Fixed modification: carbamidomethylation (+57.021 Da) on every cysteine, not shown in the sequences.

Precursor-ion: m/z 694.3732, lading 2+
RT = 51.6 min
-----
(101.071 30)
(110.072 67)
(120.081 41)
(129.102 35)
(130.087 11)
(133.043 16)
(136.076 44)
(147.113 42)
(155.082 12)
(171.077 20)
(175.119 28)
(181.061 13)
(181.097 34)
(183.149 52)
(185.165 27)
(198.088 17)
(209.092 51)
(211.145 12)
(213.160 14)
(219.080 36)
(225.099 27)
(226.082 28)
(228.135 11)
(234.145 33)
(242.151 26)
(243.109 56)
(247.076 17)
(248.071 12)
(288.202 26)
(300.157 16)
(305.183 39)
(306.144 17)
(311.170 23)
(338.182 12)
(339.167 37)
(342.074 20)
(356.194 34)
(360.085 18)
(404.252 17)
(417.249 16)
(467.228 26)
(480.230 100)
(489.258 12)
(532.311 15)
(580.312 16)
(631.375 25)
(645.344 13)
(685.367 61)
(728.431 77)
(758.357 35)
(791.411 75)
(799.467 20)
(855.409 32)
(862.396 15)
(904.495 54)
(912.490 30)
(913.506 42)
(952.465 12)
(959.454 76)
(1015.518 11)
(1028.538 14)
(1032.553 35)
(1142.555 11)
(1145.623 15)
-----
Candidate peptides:
* QNLQICVQVASK (99%)
Mass error: +2.1 ppm
Matched intensity: 38%
Bonds covered: 10 of 11
Measured neutral mass: 1386.732 Da
Assignments: a1 = 101.071 | y1-H2O = 129.102 | y1-NH3 = 130.087 | imm C(cam) = 133.043 | y1 = 147.113 | b2-H2O = 225.099 | b2-NH3 = 226.082 | y2 = 234.145 | b2 = 243.109 | y3 = 305.183 | b3-H2O = 338.182 | b3-NH3 = 339.167 | b3 = 356.194 | y4 = 404.252 | b4-NH3 = 467.228 | y5 = 532.311 | b5-NH3 = 580.312 | y6 = 631.375 | precursor-H2O++ = 685.367 | y7 = 791.411 | y8 = 904.495 | y9-NH3 = 1015.518 | y9 = 1032.553

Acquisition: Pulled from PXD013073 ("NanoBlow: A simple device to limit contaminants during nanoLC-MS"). The biological source of the sample is Mus musculus. Sample conditions: material: brain tryptic digest; dose: 100 ng peptide injected. Proteins were cut into peptides with trypsin. The peptide ions were fragmented by HCD; the mass spectrometer was Q Exactive.